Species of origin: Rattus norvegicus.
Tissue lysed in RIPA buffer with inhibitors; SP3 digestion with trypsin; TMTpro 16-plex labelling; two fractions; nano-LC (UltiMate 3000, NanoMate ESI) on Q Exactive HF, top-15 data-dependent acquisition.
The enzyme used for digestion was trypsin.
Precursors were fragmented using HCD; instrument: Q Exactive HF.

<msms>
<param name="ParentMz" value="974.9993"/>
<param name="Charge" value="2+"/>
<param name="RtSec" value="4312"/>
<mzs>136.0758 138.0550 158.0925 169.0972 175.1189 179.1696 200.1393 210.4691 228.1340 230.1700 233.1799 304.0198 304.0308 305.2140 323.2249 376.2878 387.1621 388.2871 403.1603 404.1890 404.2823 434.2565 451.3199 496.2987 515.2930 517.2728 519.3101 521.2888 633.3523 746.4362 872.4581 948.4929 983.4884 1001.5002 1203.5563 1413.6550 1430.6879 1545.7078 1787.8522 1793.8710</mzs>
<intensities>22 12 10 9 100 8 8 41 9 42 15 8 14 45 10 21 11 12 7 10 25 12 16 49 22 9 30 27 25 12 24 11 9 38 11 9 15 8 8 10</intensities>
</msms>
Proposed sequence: [+304.2071]-VDNLSDEGALNINDR (prob. 99%)
Precursor mass error: +0.9 ppm
Bond coverage: 9 of 14
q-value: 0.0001
Species: Rattus norvegicus
Annotated peaks: 158.09 y1-NH3, 175.12 y1, 200.14 NL-CO internal, 228.13 NL internal, 305.21 tag ion, 376.29 a1, 387.16 y3-NH3, 404.19 y3, 404.28 b1, 517.27 y4, 519.31 b2, 633.35 b3, 746.44 b4, 872.46 y8, 948.49 b6, 983.49 y9-H2O, 1001.50 y9, 1203.56 y11, 1413.66 y13-NH3, 1430.69 y13, 1545.71 y14